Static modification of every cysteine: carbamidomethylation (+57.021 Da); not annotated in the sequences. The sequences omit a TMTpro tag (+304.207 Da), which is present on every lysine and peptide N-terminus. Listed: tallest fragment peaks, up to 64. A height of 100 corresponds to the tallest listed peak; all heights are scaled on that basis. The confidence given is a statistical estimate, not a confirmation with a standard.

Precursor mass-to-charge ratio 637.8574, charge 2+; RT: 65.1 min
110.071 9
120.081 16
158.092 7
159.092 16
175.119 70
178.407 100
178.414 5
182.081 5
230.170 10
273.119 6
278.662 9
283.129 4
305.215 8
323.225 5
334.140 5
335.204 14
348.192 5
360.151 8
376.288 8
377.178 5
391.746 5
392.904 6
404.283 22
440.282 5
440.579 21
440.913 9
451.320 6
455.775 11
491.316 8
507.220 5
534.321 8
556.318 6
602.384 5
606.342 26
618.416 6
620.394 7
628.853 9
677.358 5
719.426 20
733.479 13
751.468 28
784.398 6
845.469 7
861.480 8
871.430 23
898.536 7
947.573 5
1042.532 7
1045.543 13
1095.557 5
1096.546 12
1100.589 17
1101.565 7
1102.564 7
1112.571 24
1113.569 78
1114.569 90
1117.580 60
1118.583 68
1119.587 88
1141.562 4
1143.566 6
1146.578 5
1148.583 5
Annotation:
m/z 120.081: imm F
m/z 158.092: y1-NH3
m/z 175.119: y1
m/z 273.119: y2-NH3
m/z 305.215: cleaved tag
m/z 348.192: int SFL
m/z 360.151: y3-NH3
m/z 376.288: a1
m/z 377.178: y3
m/z 404.283: b1
m/z 491.316: b2
m/z 507.220: y4-NH3
m/z 628.853: parent-H2O++
m/z 751.468: b4
m/z 784.398: y6
m/z 871.430: y7
m/z 898.536: b5
m/z 1100.589: b7
Top hit: VSFLFSDR, probability 0.98
Modified residues: only the fixed ones
Molecular formula: C53[13C]7H92N12[15N]2O16
Share of listed intensity explained: 23%
Cleavage: one end was not made by the enzyme
Stretches of unproven order: F3-L4, S6-D7

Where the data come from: The sample was taken from Homo sapiens. The sample: strain: HCT116; material: cell lysate; extract: soluble fraction after 48-58 °C heat gradient; multiplexed treatments: water control, O-acetyl-ADP-ribose, ADP-ribose, nicotinamide, NAD, AMP (1 mM each). Proteins were proteolysed with trypsin. Mass spectrometer Orbitrap Fusion Lumos, fragmentation HCD.